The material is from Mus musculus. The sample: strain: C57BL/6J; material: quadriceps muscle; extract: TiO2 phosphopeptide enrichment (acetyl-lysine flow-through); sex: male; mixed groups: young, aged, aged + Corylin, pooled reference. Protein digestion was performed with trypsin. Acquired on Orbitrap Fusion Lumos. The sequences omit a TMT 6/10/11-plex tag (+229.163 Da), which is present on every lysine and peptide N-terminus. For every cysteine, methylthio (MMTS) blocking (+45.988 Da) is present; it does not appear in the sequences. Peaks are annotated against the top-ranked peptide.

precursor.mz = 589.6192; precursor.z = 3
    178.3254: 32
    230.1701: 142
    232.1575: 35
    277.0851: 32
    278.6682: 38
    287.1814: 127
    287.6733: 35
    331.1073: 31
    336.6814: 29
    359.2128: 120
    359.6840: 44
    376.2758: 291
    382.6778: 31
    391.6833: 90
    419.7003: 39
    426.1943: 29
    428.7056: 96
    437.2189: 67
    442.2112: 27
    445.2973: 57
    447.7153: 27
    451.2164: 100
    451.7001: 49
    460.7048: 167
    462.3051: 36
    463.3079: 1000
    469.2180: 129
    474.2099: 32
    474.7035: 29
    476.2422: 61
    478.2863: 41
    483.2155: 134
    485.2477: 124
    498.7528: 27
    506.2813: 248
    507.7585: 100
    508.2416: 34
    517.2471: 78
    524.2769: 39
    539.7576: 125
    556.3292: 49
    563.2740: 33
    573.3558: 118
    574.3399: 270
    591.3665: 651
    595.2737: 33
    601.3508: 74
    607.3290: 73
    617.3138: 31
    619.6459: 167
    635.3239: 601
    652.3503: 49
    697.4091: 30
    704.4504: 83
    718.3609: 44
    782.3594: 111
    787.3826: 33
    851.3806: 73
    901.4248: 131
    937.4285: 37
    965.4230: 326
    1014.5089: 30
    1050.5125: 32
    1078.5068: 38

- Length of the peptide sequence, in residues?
  A total of 10 residues.

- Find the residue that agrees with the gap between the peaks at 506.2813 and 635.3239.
  Gap: 129.0426 | Match: glutamate (E) | Residue mass: 129.0426

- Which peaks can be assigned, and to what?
  376.2758 -> y1 +K; 463.3079 -> y2 +S; 232.1575 -> y2++; 591.3665 -> y3 +Q; 704.4504 -> y4 +L; 359.2128 -> b1 +E; 506.2813 -> b2 +F; 635.3239 -> b3 +E; 782.3594 -> b4 +M[+15.9949]; 445.2973 -> y2-H2O; 573.3558 -> y3-H2O; 574.3399 -> y3-NH3; 287.1814 -> y3-H2O++; 287.6733 -> y3-NH3++; 617.3138 -> b3-H2O; 718.3609 -> b4-CH4SO; 851.3806 -> b5-H3PO4; 965.4230 -> b6-H3PO4; 1078.5068 -> b7-H3PO4; 478.2863 -> a2; 607.3290 -> a3; 277.0851 -> int(EM[+15.9949]); 230.1701 -> whole tag

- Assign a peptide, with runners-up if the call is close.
  EFEM[+15.9949]S[+79.9663]NLQSK (99%)

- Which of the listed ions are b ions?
  b1, b2, b3 and b4.

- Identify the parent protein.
  Myosin-2 (Myh2, G3UW82), residues 1091 to 1100 (other genes whose proteins hold it: 2).

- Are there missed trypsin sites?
  There are none.